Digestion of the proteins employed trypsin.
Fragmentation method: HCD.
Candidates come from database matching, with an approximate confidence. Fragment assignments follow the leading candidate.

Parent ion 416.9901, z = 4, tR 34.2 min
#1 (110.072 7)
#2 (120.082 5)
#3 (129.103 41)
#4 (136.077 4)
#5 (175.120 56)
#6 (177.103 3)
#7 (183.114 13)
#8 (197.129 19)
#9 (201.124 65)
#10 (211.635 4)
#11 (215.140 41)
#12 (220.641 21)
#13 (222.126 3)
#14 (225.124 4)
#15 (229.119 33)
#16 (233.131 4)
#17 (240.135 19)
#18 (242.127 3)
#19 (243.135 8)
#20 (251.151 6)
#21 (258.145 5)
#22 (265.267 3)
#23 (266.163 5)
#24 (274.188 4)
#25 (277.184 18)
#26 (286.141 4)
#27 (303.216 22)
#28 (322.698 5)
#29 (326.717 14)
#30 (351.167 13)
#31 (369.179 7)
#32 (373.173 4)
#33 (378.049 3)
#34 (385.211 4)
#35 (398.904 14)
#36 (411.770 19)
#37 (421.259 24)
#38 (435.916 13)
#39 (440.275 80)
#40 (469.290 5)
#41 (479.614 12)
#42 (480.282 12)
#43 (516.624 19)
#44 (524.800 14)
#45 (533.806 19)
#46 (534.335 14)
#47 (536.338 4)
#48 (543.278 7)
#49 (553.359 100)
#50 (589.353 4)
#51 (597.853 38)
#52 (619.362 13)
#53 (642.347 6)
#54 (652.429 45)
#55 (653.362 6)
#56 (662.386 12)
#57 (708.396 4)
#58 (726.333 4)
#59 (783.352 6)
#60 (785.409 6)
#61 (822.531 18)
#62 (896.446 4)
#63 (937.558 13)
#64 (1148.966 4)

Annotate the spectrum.
y1: 175.120
y2: 303.216
y3: 440.275
y3++: 220.641
y4: 553.359
y4++: 277.184
y5: 652.429
y5++: 326.717
y7: 822.531
y7++: 411.770
y8: 937.558
y9++: 533.806
y10++: 597.853
y10+++: 398.904
y12+++: 479.614
b2: 229.119
y4-NH3: 536.338
y9-H2O++: 524.800
a2: 201.124
int EL-CO: 215.140
int EL-H2O: 225.124
int EK-H2O: 240.135
int EL: 243.135
int LH: 251.151
int EK: 258.145
int HK: 266.163
int DGL: 286.141
int KED: 373.173
int DGLV: 385.211
immonium H: 110.072

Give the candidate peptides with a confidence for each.
VELEKEDGLVLHKR [99%]

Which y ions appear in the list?
y1, y2, y3, y4, y5, y7, y8, y9, y10 and y12.

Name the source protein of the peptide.
tRNA dimethylallyltransferase (TRIT1, Q9H3H1), residues 152 to 165.

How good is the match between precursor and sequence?
The m/z calculates to 416.9887, so the error is +3.3 ppm.